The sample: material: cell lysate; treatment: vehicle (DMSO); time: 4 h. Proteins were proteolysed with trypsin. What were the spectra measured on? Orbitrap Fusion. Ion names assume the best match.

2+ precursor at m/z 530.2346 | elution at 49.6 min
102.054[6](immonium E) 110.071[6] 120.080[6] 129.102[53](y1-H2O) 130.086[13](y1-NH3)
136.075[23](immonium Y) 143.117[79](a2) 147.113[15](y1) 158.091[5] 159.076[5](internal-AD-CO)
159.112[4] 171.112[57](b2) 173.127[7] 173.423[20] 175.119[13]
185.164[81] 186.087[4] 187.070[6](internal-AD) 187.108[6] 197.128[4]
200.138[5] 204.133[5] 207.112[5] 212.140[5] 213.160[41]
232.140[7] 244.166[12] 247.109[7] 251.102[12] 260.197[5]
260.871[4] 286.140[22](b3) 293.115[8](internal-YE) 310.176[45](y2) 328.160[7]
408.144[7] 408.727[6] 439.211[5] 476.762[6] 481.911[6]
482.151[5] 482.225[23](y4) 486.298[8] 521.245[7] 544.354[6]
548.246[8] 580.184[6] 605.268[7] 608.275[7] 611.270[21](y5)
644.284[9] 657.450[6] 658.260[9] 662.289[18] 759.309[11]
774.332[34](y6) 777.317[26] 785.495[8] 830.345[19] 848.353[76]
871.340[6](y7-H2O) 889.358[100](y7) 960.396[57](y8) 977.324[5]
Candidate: VADYEGDYK
Reliability: firm
Explained intensity: 51% | Backbone bonds with an ion: 7 of 8 | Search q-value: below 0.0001 | From protein: Uncharacterized protein (ABID13_004464, A0ABV2G3J7) | Organism: Enterocloster citroniae | Observed mass: 1058.455 Da